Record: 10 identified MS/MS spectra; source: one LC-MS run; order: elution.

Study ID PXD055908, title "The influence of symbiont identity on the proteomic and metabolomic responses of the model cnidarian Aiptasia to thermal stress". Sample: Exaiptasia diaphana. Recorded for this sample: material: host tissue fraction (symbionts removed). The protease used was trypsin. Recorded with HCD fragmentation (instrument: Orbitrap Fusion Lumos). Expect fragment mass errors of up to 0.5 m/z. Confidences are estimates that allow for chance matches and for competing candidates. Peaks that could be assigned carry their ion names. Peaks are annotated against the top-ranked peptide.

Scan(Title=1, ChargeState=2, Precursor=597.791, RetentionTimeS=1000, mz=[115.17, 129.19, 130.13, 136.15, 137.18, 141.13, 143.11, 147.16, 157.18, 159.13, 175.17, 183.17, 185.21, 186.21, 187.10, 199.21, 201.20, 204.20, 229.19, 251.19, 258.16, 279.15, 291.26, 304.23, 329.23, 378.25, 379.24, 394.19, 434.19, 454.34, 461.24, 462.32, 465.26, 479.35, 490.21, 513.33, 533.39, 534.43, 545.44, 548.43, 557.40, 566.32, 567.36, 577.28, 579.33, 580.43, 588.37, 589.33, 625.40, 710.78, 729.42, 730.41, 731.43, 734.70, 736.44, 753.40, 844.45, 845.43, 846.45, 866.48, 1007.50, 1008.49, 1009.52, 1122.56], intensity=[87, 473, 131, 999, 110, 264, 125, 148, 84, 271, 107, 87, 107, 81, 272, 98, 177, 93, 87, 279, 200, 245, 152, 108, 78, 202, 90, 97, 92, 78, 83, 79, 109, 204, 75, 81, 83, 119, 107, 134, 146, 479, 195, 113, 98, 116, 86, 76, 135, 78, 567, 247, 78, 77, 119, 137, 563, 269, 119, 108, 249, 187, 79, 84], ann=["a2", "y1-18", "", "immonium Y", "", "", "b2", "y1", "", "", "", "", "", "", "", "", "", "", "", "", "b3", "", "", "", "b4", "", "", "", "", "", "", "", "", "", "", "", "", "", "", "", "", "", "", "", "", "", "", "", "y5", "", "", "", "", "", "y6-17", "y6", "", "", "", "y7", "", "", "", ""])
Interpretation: AADALQSNNYK - near certain, 99%

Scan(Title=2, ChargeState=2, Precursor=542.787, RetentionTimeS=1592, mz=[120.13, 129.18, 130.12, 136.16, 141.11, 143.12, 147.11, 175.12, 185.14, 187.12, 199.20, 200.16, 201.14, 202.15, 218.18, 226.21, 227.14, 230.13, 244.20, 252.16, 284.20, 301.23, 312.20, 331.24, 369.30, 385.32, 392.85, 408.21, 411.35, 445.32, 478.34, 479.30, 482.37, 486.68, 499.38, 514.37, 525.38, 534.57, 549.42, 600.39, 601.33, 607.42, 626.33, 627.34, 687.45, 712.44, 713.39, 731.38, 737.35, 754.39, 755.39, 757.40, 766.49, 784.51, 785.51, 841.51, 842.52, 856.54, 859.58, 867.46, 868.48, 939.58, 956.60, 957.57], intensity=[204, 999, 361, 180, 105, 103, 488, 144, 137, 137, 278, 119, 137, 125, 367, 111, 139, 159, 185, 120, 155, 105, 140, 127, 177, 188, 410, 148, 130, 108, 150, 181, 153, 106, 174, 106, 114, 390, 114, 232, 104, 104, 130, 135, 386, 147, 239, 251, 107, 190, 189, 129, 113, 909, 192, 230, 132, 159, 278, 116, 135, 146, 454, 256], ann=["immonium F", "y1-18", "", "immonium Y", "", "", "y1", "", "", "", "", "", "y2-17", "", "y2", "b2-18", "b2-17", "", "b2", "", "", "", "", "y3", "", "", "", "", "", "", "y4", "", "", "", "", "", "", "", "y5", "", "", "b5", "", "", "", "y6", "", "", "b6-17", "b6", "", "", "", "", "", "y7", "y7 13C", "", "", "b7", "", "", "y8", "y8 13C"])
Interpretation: KDEYAFLAK - near certain, 99%

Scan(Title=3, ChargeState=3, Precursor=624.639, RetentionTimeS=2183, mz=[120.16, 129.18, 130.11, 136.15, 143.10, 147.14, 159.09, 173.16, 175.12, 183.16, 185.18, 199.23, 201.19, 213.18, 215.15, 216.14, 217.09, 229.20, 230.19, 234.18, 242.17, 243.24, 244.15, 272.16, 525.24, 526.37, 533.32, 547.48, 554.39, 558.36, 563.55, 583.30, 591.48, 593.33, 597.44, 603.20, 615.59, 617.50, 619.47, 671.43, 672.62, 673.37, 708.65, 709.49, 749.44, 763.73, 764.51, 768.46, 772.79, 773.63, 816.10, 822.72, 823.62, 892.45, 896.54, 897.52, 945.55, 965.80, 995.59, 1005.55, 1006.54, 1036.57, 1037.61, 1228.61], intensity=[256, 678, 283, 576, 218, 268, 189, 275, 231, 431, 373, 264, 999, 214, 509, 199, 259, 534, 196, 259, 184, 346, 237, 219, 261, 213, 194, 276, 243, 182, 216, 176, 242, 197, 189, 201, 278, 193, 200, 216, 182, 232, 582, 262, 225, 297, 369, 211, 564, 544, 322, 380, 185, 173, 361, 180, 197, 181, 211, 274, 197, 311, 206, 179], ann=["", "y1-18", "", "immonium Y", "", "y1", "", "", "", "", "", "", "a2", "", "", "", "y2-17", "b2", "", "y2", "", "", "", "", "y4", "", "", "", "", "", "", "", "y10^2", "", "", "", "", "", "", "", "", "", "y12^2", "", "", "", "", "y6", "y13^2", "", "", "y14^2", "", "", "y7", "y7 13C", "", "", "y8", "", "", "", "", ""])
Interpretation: EVVEAYDAVKNEYQSK - near certain, 99%

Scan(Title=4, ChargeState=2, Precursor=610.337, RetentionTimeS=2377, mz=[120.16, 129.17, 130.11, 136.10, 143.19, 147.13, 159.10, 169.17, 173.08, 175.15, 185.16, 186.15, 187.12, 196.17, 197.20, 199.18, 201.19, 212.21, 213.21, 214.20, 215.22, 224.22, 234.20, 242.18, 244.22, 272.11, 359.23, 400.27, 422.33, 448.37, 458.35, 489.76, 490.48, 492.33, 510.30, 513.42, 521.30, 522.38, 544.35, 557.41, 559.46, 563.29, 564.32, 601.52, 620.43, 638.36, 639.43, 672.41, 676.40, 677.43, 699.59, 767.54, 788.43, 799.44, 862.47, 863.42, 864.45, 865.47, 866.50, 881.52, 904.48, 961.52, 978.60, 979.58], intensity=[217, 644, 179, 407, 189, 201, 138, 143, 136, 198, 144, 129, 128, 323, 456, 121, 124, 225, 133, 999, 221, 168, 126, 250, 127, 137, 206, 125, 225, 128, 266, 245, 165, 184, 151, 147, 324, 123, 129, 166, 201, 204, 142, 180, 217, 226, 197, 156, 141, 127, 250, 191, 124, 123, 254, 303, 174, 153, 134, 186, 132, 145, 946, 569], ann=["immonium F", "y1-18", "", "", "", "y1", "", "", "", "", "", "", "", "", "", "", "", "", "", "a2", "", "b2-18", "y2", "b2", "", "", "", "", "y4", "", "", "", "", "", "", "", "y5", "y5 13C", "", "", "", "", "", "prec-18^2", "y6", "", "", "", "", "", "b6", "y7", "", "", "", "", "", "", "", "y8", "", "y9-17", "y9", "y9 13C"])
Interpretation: QIPNFVVSTSK - near certain, 98%

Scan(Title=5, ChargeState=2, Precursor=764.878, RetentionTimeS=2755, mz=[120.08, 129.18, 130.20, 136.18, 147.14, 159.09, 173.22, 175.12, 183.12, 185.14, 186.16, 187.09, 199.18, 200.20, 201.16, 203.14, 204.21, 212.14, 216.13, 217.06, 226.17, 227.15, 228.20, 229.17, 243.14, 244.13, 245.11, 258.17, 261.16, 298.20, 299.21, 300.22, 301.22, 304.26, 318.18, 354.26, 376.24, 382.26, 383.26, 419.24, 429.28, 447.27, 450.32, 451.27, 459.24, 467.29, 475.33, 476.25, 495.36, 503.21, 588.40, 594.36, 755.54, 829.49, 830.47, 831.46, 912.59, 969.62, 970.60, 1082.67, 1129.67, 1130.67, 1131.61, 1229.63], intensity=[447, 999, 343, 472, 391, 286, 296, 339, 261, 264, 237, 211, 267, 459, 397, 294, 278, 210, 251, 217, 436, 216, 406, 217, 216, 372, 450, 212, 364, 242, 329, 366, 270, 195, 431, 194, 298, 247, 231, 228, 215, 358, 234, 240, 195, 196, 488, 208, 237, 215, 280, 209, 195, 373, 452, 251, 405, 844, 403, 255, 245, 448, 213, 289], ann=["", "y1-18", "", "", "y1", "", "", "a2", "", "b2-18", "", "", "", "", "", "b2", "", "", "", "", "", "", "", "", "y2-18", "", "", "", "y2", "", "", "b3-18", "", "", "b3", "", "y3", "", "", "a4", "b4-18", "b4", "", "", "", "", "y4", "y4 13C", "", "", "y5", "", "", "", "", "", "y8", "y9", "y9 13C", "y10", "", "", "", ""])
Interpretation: SDDELGPNIIVDNK - near certain, 99%

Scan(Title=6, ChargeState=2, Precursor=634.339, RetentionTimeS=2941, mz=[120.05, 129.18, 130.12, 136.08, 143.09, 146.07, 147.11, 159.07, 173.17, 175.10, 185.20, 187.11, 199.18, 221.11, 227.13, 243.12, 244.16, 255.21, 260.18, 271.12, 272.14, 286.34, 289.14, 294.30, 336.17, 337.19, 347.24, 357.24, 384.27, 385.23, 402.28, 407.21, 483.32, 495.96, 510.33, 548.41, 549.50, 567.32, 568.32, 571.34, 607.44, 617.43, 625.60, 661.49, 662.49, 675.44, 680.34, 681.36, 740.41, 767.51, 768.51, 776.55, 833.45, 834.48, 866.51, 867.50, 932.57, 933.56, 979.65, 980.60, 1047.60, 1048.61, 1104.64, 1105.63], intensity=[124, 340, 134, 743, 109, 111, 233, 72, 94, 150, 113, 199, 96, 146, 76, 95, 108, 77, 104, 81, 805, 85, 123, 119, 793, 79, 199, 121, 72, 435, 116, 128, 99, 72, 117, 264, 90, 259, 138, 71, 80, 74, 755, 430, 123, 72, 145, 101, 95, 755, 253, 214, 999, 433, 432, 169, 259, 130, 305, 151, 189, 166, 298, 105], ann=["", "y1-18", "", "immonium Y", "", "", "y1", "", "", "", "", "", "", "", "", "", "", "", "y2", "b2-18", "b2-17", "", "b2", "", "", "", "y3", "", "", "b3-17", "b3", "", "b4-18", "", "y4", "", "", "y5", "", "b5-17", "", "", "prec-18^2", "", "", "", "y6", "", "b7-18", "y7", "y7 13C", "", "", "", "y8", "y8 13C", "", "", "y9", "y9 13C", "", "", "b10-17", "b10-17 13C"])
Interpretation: QC[Carbamidomethyl]LVSLGYSLK - near certain, 99%

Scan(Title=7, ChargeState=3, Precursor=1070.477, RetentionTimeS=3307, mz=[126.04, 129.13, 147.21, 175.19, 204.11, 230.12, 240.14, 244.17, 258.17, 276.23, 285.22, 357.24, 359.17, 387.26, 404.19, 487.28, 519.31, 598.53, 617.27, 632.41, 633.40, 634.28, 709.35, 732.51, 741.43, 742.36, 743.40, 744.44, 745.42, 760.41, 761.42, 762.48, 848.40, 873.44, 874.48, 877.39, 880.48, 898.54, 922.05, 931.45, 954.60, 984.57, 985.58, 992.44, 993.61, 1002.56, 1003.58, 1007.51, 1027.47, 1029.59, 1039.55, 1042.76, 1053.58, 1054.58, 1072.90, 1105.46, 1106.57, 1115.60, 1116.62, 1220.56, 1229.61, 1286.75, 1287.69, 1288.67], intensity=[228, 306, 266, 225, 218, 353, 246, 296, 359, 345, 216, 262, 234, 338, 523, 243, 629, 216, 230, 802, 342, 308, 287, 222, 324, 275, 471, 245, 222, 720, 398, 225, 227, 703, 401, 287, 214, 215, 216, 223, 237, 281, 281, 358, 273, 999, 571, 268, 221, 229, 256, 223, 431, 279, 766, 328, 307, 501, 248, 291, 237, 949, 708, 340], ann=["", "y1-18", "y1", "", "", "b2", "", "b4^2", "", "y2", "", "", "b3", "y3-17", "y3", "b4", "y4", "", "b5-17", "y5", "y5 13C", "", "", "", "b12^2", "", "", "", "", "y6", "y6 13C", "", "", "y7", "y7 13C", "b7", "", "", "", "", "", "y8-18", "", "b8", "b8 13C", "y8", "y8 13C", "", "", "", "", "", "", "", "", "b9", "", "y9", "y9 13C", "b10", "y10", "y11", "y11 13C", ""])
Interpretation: DNEQM[Oxidation]KDDLDNM[Oxidation]QSNLGNIEIQLDQEK - near certain, 99%

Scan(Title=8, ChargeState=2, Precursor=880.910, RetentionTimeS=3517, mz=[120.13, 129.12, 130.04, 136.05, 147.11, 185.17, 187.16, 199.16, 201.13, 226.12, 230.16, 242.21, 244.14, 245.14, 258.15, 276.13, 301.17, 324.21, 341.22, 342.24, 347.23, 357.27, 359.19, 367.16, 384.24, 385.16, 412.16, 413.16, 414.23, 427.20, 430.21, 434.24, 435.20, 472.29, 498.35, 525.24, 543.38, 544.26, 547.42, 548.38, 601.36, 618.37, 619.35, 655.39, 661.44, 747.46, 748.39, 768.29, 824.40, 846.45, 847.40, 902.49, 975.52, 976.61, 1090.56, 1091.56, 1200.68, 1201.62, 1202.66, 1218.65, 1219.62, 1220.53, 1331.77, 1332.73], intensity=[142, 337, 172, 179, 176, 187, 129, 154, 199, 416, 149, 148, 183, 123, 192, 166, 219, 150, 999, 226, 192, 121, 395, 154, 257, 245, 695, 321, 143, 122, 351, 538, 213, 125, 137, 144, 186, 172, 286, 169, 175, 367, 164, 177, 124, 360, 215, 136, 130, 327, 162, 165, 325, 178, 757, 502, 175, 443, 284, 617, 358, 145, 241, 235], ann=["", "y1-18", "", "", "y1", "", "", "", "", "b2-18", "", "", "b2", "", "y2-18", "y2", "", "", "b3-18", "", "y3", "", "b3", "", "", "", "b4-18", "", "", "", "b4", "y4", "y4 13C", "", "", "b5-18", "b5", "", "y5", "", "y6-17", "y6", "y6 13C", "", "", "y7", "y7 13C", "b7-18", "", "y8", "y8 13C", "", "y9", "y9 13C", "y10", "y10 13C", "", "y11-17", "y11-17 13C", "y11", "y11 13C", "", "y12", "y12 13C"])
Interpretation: ENDALQDEVEALSAEK - near certain, 99%

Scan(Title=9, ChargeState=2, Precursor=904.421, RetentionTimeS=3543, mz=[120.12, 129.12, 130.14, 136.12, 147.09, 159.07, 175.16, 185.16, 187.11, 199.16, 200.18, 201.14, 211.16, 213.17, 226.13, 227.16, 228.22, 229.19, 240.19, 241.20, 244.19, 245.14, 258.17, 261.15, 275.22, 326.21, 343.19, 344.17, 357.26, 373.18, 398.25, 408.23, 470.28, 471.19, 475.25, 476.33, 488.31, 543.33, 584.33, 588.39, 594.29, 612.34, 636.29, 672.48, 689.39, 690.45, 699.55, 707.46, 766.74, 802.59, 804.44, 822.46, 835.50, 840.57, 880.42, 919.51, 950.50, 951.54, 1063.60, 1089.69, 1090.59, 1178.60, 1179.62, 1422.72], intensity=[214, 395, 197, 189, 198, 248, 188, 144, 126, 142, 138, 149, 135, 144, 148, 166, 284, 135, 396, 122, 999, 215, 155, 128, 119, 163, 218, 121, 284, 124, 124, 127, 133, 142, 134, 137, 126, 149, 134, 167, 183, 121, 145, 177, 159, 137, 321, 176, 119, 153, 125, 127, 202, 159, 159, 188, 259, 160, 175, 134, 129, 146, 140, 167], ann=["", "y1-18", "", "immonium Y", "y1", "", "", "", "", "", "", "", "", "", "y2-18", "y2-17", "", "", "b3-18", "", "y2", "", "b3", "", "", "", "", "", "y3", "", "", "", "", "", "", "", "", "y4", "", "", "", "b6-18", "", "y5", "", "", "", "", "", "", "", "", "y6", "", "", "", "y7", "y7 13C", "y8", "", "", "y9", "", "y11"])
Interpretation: GTVQDEDIDYEWLPK - near certain, 99%

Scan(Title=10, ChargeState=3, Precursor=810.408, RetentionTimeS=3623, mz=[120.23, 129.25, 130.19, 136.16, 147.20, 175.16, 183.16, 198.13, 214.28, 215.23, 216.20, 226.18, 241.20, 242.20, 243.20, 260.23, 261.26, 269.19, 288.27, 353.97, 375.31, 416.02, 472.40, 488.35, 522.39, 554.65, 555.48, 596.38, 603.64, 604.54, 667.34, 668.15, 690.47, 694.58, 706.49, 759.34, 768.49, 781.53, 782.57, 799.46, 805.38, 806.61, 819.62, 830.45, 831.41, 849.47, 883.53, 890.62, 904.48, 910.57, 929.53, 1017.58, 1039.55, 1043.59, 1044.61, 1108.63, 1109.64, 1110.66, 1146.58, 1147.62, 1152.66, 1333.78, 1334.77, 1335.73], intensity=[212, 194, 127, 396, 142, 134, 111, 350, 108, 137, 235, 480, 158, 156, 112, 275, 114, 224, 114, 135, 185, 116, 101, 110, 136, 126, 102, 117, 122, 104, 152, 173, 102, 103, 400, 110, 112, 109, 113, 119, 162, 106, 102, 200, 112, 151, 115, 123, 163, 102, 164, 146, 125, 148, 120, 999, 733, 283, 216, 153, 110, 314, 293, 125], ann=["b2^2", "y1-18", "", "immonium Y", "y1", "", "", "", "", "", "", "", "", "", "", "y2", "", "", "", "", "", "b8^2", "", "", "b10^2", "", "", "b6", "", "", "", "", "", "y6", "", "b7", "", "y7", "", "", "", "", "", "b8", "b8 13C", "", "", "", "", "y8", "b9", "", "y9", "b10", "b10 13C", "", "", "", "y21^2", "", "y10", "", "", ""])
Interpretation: HTGSNVYAVNYALEESGTYILK - very likely, 90%